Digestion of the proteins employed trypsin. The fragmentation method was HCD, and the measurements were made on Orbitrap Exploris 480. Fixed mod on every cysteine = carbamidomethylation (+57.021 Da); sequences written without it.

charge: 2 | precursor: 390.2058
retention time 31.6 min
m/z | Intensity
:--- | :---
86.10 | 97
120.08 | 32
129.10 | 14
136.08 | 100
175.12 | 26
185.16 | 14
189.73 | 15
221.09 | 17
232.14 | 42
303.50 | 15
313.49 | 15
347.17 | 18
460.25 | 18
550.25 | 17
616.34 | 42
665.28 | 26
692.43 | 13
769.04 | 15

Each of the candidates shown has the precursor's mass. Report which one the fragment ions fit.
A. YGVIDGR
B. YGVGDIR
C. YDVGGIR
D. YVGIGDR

Final answer: A, YGVIDGR. Ion types: b and y; matched: 6 for A, 4 for B, 2 for C and 4 for D.

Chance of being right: 99%
Assigned peaks: [(86.10, "imm L/I"), (136.08, "imm Y"), (175.12, "y1"), (221.09, "b2"), (232.14, "y2"), (347.17, "y3"), (460.25, "y4"), (616.34, "y6")]